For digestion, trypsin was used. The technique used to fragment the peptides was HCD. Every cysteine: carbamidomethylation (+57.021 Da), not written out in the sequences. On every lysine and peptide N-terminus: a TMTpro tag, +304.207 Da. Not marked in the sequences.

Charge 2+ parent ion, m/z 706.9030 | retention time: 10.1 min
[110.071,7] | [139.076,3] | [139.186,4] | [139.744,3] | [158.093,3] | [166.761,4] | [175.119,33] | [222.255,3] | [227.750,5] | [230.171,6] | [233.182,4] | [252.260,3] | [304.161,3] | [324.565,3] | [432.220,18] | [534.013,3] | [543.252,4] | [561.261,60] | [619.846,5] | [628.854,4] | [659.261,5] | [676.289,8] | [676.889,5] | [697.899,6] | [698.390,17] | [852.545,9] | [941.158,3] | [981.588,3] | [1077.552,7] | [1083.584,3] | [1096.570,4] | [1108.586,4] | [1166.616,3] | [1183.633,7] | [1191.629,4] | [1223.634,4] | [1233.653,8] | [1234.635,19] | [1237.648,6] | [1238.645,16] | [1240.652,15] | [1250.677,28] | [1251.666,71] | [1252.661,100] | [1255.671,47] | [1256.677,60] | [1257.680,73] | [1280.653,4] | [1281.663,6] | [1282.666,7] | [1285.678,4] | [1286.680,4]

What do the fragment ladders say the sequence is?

The precursor m/z of 706.9030 at charge 2+ translates to a neutral mass of 1411.791 Da.

Series: y; read from: C-terminus; start: water plus a proton (19.018):
y1 175.119: +156.101 = R
y2 304.161: +129.042 = E
y ion 432.220: +128.059 = a gap that fits Q, or A + G (order open)
y ion 561.261: +129.041 = E
y ion 676.289: +115.028 = D
How far from the last y ion to MH+? 736.51 = K(+304.21) with the terminal +304.21

From a start of one proton (1.007), the b ions read from the N-terminal end:
b2 852.545: +851.538 = a gap that fits D + K(+304.21), after taking off the terminal +304.21 (order open)
b3 981.588: +129.043 = E

The steps fix KDE(128.059 Da)ER, where a mass stands for residues that they leave open.

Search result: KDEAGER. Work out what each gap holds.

- AG: calculated 128.059, observed 128.059
Total: 1411.792 Da calculated, 1411.791 Da from the precursor.

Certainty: highly likely, 95%
Fragment ions:
175.119	y1
304.161	y2
432.220	y4
561.261	y5
676.289	y6
852.545	b2
981.588	b3
619.846	b6^2
158.093	y1-NH3
543.252	y5-H2O
659.261	y6-NH3
697.899	prec-H2O^2
698.390	prec-NH3^2